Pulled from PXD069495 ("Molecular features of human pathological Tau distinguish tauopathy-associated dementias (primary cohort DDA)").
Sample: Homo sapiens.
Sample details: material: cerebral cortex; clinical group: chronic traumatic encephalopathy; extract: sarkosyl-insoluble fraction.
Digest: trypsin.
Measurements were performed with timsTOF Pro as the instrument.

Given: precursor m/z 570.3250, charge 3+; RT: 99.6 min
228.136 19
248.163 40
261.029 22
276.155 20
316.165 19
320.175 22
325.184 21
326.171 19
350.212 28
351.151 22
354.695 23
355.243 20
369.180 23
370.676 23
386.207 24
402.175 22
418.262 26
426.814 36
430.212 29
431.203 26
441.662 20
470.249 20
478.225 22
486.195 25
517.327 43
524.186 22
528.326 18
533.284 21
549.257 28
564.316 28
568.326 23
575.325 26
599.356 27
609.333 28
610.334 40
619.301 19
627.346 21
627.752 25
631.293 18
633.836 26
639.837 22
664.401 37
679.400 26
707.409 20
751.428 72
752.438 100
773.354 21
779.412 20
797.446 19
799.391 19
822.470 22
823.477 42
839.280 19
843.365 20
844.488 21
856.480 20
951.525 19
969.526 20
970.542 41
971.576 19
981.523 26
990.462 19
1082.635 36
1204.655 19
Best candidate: GAILGNTIFASFVGITK (prob. 0.99)
Mods: none
Chemical formula: C80H129N19O22
Precursor mass error: -1.6 ppm
Bonds covered: 8 of 16
Protein match: Synaptic vesicle glycoprotein 2B (SV2B, Q7L1I2)
Organism: Homo sapiens
Observed mass: 1707.953 Da
Cleavage: one end was not made by the enzyme
Order not shown by the fragments: G1-T7, G14-I15, T16-K17
Fragment annotation: {"y2+": 248.16, "y4+": 418.26, "y5+": 517.33, "parent-H2O+++": 564.32, "b7-H2O+": 609.33, "b7+": 627.35, "y6+": 664.40, "y7+": 751.43, "y8+": 822.47, "y9-H2O+": 951.53, "y9+": 969.53, "y10+": 1082.64}